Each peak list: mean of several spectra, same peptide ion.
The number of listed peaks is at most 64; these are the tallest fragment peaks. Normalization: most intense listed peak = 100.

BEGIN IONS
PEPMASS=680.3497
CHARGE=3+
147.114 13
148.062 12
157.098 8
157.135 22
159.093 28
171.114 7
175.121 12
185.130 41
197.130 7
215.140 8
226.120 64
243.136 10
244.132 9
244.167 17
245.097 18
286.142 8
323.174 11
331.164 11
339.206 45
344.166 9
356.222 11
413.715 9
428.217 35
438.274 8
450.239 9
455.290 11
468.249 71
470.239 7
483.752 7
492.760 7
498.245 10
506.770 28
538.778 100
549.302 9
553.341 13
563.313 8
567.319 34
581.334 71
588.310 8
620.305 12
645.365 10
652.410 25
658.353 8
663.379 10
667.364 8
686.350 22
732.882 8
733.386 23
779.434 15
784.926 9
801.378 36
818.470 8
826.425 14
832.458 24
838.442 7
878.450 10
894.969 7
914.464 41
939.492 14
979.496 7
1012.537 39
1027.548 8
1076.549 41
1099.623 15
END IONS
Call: HKIFNADWIIDGEQQPK
P(correct): 90%
Modified residues: none; Molecular formula: C93H139N25O27; Explained intensity: 18%; Order not shown by the fragments: H1-D7, G12-Q15
Labelled peaks: 147.114 [y1]; 244.167 [y2]; 686.350 [y6]; 801.378 [y7]; 914.464 [y8]; 1027.548 [y9]; 826.425 [b7]; 413.715 [b7++]; 878.450 [y15-H2O++]; 498.245 [b8-NH3++]; 286.142 [IDG internal]; 159.093 [imm W]

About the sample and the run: The sample was taken from Escherichia coli. Precursor fragmentation: HCD.